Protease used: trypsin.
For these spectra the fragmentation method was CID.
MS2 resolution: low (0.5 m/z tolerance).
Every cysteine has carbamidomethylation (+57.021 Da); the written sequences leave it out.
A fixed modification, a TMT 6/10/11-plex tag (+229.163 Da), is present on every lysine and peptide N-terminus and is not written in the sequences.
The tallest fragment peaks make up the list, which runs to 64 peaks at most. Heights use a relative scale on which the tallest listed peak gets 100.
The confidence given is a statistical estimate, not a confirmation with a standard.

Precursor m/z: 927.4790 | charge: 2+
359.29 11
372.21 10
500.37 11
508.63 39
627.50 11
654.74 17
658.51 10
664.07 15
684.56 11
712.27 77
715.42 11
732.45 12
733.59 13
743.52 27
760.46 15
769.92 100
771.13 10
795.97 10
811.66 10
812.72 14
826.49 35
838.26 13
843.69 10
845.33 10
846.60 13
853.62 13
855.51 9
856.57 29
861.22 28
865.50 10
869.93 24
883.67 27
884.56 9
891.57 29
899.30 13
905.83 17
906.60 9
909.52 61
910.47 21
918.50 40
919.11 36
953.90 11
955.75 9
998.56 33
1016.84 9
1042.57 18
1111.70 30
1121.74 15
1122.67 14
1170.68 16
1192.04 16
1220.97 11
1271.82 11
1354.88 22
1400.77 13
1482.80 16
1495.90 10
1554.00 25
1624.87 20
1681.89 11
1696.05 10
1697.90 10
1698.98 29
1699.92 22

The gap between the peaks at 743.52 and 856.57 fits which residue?
Spacing 113.05 -> leucine or isoleucine (L/I), residue mass 113.08.

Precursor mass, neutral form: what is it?
M = (m/z − 1.00728) × 2 = 1852.943 Da.

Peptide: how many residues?
Number of residues: 14.

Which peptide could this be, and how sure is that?
AAQNEIWQTFFGGR
P(correct): 0.99

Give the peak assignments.
372.21 b2+, 500.37 b3+, 684.56 y6+, 715.42 a5+, 743.52 b5+, 856.57 b6+, 918.50 parent-H2O++, 998.56 y8+, 1042.57 b7+, 1111.70 y9+, 1170.68 b8+, 1271.82 b9+, 1354.88 y11+, 1400.77 b10-H2O+, 1482.80 y12+

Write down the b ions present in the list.
b2, b3, b5, b6, b7, b8 and b9.